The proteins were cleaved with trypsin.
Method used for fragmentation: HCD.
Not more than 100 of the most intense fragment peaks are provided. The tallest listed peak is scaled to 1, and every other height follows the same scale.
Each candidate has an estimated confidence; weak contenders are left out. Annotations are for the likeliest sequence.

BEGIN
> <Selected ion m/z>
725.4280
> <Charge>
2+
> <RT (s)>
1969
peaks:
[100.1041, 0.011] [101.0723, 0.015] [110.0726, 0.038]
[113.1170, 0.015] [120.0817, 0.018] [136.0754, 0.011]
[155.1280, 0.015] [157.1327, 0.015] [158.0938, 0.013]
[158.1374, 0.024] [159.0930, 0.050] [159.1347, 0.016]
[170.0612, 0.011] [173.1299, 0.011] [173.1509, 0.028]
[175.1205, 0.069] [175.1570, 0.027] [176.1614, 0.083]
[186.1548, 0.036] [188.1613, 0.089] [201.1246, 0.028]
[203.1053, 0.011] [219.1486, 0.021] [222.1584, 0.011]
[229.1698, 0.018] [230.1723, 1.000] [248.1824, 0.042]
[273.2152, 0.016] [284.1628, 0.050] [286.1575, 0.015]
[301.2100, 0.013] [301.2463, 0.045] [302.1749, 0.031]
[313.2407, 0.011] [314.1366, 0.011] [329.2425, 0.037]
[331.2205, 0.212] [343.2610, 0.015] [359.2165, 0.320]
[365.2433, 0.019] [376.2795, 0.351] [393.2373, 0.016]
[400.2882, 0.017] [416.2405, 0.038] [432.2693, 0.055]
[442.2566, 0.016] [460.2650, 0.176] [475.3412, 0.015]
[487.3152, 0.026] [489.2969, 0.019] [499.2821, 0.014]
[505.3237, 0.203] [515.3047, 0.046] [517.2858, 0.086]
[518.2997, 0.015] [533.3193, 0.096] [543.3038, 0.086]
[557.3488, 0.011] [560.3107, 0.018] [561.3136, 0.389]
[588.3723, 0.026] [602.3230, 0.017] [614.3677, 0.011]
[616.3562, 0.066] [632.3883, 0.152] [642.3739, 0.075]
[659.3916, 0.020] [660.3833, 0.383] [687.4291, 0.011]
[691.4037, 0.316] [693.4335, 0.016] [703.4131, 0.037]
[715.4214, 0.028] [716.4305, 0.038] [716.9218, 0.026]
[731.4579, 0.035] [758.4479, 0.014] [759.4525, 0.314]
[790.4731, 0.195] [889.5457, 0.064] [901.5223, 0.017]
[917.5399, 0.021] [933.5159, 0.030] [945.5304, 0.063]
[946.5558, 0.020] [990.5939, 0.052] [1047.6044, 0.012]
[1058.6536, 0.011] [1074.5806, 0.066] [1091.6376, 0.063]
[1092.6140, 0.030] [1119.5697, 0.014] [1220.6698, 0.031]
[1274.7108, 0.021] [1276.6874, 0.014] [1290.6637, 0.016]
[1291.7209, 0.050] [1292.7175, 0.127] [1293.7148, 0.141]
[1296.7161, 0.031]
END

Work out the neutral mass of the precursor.
It comes to 1448.841 Da, via (m/z − 1.00728) × 2.

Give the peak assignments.
376.2795 is y1+ | 505.3237 is y2+ | 691.4037 is y3+ | 790.4731 is y4+ | 889.5457 is y5+ | 990.5939 is y6+ | 1091.6376 is y7+ | 359.2165 is b1+ | 460.2650 is b2+ | 561.3136 is b3+ | 660.3833 is b4+ | 759.4525 is b5+ | 945.5304 is b6+ | 1074.5806 is b7+ | 487.3152 is y2-H2O+ | 442.2566 is b2-H2O+ | 543.3038 is b3-H2O+ | 642.3739 is b4-H2O+ | 331.2205 is a1+ | 432.2693 is a2+ | 533.3193 is a3+ | 632.3883 is a4+ | 731.4579 is a5+ | 917.5399 is a6+ | 716.9218 is p-NH3++ | 173.1299 is internal TV-CO | 201.1246 is internal TV | 203.1053 is internal TT | 284.1628 is internal TTV-H2O | 286.1575 is internal VW | 302.1749 is internal TTV | 159.0930 is imm. W | 230.1723 is cleaved tag

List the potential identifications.
1. [TMT6plex]-ETTVVWEK[TMT6plex] (99%)

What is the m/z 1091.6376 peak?
The signal at m/z 1091.6376 corresponds to y7+, namely the last 7 residues (TTVVWEK), charge 1+.

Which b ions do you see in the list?
b1, b2, b3, b4, b5, b6 and b7.